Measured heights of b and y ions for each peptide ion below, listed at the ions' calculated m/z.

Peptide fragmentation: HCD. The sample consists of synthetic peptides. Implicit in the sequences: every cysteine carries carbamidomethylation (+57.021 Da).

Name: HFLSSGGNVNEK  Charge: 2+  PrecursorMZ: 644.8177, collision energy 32
- {147.113, 10} (y1)
- {276.155, 8} (y2)
- {285.135, 100} (b2)
- {315.156, 1} (b6^2)
- {343.666, 1} (b7^2)
- {390.198, 21} (y3)
- {398.219, 14} (b3)
- {400.688, 2} (b8^2)
- {450.222, 2} (b9^2)
- {485.251, 4} (b4)
- {489.267, 7} (y4)
- {507.244, 1} (b10^2)
- {571.765, 2} (b11^2)
- {572.283, 3} (b5)
- {576.288, 1} (y11^2)
- {603.310, 2} (y5)
- {629.304, 3} (b6)
- {660.331, 3} (y6)
- {686.326, 4} (b7)
- {717.353, 11} (y7)
- {800.369, 17} (b8)
- {804.385, 13} (y8)
- {891.417, 37} (y9)
- {899.437, 10} (b9)
- {1004.501, 58} (y10)
- {1013.480, 5} (b10)
- {1142.522, 4} (b11)
- {1151.569, 26} (y11)

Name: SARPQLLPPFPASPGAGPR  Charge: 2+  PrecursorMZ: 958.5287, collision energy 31
- {175.119, 16} (y1)
- {315.178, 49} (b3)
- {554.319, 10} (b10^2)
- {575.804, 27} (y12^2)
- {766.457, 37} (b7)
- {809.426, 9} (y9)
- {1107.631, 13} (b10)
- {1150.600, 100} (y12)
- {1362.753, 23} (b13)
- {1376.769, 10} (y14)
- {1601.880, 49} (y16)

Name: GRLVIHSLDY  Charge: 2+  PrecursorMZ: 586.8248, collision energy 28
- {182.081, 4} (y1)
- {214.130, 2} (b2)
- {297.108, 15} (y2)
- {327.214, 1} (b3)
- {338.716, 28} (b6^2)
- {382.232, 60} (b7^2)
- {410.192, 2} (y3)
- {426.282, 6} (b4)
- {438.774, 17} (b8^2)
- {496.288, 100} (b9^2)
- {497.224, 3} (y4)
- {539.366, 18} (b5)
- {634.283, 6} (y5)
- {676.425, 15} (b6)
- {747.367, 1} (y6)
- {763.457, 4} (b7)
- {846.436, 1} (y7)
- {876.541, 2} (b8)
- {959.520, 1} (y8)
- {991.568, 1} (b9)

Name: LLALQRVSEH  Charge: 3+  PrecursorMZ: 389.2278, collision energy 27
- {156.077, 38} (y1)
- {227.175, 11} (b2)
- {285.119, 2} (y2)
- {298.213, 1} (b3)
- {314.164, 1} (y5^2)
- {372.151, 3} (y3)
- {378.193, 5} (y6^2)
- {434.735, 17} (y7^2)
- {470.254, 100} (y8^2)
- {526.796, 32} (y9^2)
- {627.321, 1} (y5)
- {755.379, 5} (y6)
- {868.464, 2} (y7)
- {939.501, 1} (y8)

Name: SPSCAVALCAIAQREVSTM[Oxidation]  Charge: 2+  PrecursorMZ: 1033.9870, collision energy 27
- {166.053, 30} (y1)
- {185.092, 7} (b2)
- {267.101, 40} (y2)
- {354.133, 67} (y3)
- {432.155, 11} (b4)
- {453.201, 12} (y4)
- {503.192, 42} (b5)
- {602.260, 78} (b6)
- {673.297, 58} (b7)
- {738.345, 32} (y6)
- {786.381, 44} (b8)
- {807.890, 10} (b15^2)
- {857.424, 35} (b16^2)
- {866.404, 32} (y7)
- {900.940, 12} (b17^2)
- {937.441, 100} (y8)
- {946.412, 20} (b9)
- {1017.449, 36} (b10)
- {1050.525, 34} (y9)
- {1121.562, 47} (y10)
- {1130.533, 30} (b11)
- {1201.570, 12} (b12)
- {1281.593, 77} (y11)
- {1394.677, 43} (y12)
- {1465.714, 67} (y13)
- {1564.782, 8} (y14)
- {1713.841, 22} (b16)

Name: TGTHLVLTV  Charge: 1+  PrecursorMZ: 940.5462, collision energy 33
- {397.183, 48} (b4)
- {510.267, 100} (b5)
- {609.336, 64} (b6)
- {681.429, 2} (y6)
- {722.420, 18} (b7)